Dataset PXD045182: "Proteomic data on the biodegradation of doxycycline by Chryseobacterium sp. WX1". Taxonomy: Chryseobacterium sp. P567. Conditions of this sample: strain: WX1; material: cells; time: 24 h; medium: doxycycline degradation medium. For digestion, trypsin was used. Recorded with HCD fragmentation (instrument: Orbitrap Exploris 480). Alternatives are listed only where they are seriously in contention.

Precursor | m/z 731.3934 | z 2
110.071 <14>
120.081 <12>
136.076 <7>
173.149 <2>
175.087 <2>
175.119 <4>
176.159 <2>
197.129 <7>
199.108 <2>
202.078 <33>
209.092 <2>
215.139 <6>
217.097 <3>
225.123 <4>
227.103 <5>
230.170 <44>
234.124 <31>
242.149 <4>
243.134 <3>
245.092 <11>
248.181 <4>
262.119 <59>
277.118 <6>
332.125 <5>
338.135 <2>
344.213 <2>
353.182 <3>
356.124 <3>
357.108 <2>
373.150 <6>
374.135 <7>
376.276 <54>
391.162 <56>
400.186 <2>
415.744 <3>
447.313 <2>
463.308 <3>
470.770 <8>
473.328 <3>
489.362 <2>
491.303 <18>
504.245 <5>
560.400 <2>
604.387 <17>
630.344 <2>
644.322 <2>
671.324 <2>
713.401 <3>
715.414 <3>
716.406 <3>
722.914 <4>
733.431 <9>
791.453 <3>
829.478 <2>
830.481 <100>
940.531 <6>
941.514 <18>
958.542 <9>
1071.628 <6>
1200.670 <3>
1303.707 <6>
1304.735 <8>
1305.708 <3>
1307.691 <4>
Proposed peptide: NFEIQPEIDK[+229.1629]
Probability correct: 0.99
Molecular formula: C63[13C]4H105N14[15N]O21 | Calculated monoisotopic mass: 1460.7714 Da | Precursor error: +0.6 ppm | Intensity explained: 78% | Neutral mass: 1460.772 Da | Order not shown by the fragments: N1-F2
Assigned peaks: {"120.081": "imm. F", "199.108": "int(PE-CO)", "209.092": "int(PE-H2O)", "215.139": "int(EI-CO)", "225.123": "int(EI-H2O)", "227.103": "int(PE)", "230.170": "tag ion", "234.124": "a2", "242.149": "int(IQ)", "243.134": "int(EI)", "245.092": "b2-NH3", "262.119": "b2", "277.118": "int(FE)", "373.150": "b3-H2O", "374.135": "b3-NH3", "376.276": "y1", "391.162": "b3", "415.744": "y5++", "470.770": "y6-H2O++", "491.303": "y2", "504.245": "b4", "604.387": "y3", "715.414": "y4-H2O", "716.406": "y4-NH3", "733.431": "y4", "830.481": "y5", "940.531": "y6-H2O", "941.514": "y6-NH3", "958.542": "y6", "1071.628": "y7", "1200.670": "y8"}